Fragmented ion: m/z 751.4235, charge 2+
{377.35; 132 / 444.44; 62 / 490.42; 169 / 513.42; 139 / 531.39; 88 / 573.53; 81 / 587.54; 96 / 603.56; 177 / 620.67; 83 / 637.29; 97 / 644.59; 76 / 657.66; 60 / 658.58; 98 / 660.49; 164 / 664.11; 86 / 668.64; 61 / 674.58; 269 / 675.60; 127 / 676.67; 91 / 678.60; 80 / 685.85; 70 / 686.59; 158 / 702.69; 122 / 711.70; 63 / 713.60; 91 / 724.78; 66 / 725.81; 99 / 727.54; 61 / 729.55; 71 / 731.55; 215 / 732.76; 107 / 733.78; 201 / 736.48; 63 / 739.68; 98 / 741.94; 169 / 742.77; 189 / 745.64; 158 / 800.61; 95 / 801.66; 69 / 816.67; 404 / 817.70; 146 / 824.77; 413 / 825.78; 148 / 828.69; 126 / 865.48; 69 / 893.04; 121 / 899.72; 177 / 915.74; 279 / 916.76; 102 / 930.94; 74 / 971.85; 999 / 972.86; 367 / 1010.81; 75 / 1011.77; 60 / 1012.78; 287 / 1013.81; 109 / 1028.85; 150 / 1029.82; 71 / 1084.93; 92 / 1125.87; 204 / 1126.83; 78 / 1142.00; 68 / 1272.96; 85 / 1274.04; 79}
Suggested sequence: TKLM(ox)LPALQISDR
ID confidence: 0.95
Modifications: oxidation on M4; Molecular formula: C65H116N18O20S; Theoretical neutral mass: 1500.8334 Da; Matched intensity: 22%; Cleavages seen: 4 of 12; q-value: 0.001; From protein: Uncharacterized protein (SELMODRAFT_233652, D8SCJ0); Position in protein: 293-305; Taxon: Selaginella moellendorffii; Stretches of unproven order: T1-K2, L3-L5, P6-A7, L8-I10, S11-R13
Fragment annotation: 1012.78 [y9 or b9], 731.55 [y6], 1125.87 [b10], 742.77 [precursor-18^2], 603.56 [b5], 899.72 [y8], 490.42 [y4 or b4], 377.35 [y3], 637.29 [y11^2], 713.60 [y6-18], 1272.96 [y11], 1274.04 [y11 iso1], 1126.83 [b10 iso1]

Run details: Species: Selaginella moellendorffii. Sample conditions: run type: fraction series; material: green tissue; extract: native protein extract, size exclusion chromatography; fraction: SEC fraction 20. Proteins were digested with trypsin. Acquired on Orbitrap Fusion Lumos. Expect fragment mass errors of up to 0.5 m/z.